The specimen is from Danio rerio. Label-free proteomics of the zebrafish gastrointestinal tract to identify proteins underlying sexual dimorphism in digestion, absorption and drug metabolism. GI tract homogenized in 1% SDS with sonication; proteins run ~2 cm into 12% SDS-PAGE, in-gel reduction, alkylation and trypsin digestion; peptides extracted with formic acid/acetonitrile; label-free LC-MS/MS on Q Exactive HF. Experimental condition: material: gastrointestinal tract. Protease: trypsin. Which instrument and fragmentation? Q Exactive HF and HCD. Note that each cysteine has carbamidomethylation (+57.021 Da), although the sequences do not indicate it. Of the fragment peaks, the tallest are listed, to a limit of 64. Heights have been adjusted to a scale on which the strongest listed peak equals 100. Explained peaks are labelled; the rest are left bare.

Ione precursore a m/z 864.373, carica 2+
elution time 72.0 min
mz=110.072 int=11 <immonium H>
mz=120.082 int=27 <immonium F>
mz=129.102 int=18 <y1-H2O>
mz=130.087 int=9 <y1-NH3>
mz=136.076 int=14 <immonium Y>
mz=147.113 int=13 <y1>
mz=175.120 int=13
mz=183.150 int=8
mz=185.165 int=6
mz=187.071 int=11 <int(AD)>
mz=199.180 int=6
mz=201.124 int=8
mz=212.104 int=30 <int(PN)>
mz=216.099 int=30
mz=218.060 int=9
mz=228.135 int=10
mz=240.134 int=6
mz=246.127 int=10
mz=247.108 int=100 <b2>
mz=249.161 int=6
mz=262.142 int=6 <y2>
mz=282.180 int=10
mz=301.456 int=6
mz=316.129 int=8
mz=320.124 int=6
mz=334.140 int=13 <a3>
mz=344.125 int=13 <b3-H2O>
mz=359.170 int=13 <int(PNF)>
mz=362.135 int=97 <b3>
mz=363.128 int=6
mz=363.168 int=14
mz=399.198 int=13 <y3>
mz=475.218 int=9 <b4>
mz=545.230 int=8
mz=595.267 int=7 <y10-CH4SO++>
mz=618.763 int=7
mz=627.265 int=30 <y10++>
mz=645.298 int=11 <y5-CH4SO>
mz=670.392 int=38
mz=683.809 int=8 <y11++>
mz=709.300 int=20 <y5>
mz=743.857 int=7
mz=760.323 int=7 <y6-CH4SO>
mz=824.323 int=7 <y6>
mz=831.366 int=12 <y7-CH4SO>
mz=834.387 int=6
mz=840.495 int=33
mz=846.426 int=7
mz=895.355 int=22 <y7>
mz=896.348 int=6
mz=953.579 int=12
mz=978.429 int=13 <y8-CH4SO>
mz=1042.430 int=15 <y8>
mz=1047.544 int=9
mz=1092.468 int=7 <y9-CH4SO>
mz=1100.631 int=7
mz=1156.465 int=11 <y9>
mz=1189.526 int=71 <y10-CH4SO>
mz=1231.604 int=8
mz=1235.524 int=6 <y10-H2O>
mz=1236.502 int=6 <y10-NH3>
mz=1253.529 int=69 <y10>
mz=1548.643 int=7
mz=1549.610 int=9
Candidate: [Formyl]-FADLPNFADYM[Oxidation]HDK
Reliability: 80%
Other possibilities: other - 20%